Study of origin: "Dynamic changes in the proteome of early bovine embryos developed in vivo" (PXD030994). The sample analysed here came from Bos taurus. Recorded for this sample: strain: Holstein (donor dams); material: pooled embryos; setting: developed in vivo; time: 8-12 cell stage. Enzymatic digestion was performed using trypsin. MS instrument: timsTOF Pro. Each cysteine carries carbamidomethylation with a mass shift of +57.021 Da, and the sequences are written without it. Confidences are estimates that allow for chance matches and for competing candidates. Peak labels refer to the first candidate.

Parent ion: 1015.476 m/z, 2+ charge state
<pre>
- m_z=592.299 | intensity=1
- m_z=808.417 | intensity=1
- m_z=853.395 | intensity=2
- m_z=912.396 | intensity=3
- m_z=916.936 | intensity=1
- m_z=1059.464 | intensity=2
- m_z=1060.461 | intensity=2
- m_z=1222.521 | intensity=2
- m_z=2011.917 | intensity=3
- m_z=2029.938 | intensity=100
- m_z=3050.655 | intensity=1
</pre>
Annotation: {"prec": 2029.938, "y8": 912.396, "y10": 1222.521, "y9 iso1": 1060.461, "y9": 1059.464, "b8": 808.417}
Likeliest peptide: TPQPVGEVYFTETFDSGR (60%)
Measured neutral mass: 2028.937 Da